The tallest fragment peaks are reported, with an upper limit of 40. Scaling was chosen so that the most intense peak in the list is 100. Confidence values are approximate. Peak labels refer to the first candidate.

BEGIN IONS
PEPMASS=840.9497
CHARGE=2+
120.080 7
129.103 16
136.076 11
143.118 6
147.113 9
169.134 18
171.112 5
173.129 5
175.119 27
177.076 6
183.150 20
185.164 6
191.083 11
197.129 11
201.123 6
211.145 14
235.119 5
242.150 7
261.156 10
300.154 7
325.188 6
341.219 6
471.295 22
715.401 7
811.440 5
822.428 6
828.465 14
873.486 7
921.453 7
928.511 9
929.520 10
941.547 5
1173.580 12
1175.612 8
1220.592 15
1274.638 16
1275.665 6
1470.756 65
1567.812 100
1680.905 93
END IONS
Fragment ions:
y1	175.119
y8	873.486
y11	1173.580
y12	1274.638
y14	1470.756
y15	1567.812
b2	211.145
a2	183.150
precursor	1680.905
AV-CO internal	143.118
PV-CO internal	169.134
AV internal	171.112
VT-CO internal	173.129
PV internal	197.129
VT internal	201.123
Likeliest peptide: LPPVTGQDAELSAVQR (probable)
Elemental formula: C72H121N21O25; Monoisotopic mass: 1679.8842 Da; Matched intensity: 65%; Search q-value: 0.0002; Source protein: D-xylose-binding periplasmic protein (xylF1, A0ABY3YW77); Observed mass: 1679.885 Da

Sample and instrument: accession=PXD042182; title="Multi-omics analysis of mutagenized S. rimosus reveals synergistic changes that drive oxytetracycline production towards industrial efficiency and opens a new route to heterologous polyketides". The sample was obtained from Streptomyces rimosus subsp. rimosus. Conditions of this sample: material: cells. enzyme=trypsin. The spectra were recorded on Q Exactive HF. The software merged each recognised isotope cluster into one peak at charge 1.